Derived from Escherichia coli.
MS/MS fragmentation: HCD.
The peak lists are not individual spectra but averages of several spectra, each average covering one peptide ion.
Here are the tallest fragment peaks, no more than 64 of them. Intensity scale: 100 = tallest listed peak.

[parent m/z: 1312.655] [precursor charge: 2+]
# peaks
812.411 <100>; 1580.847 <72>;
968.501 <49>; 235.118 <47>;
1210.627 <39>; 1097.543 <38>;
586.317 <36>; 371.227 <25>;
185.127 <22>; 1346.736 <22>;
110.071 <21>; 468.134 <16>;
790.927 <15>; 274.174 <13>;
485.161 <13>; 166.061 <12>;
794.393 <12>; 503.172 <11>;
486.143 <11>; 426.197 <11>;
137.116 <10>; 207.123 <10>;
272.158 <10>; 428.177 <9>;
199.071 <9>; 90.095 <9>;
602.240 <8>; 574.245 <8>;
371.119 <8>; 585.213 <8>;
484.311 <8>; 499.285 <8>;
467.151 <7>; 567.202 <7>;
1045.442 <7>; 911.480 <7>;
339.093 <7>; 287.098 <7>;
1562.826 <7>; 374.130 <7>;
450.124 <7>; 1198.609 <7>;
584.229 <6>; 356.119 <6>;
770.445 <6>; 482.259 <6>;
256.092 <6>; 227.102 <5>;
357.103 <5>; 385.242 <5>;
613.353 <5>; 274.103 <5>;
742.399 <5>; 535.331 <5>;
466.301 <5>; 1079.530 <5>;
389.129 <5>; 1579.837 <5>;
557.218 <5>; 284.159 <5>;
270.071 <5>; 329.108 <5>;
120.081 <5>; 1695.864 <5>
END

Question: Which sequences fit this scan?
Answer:
- NNGSEVQSLDPHK(+8.01)IEGVPESNISR(+10.01): confident, 99%

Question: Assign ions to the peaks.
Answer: y1 185.13; y2 272.16; y3 385.24; y4 499.29; y5 586.32; y7 812.41; y8 911.48; y9 968.50; y10 1097.54; y11 1210.63; y12 1346.74; y13²⁺ 742.40; y14 1580.85; y14²⁺ 790.93; y15 1695.86; y22²⁺ 1198.61; y4-NH3 482.26; y10-H2O 1079.53; y14-H2O 1562.83; b4-NH3 356.12; b5-NH3 485.16; b6-NH3 584.23; int PH-CO 207.12; int PE 227.10; int PH 235.12; int GSE-H2O 256.09; int GSE 274.10; int HK(+8.01) 274.17; int PHK(+8.01) 371.23; int PESN 428.18; int PHK(+8.01)I 484.31; int PHK(+8.01)IE 613.35; H immonium 110.07

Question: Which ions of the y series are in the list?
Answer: y1, y2, y3, y4, y5, y7, y8, y9, y10, y11, y12, y13, y14, y15 and y22.

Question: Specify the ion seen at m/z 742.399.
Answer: Peak m/z 742.399 -> y13²⁺: the last 13 residues (HKIEGVPESNISR), charge 2+.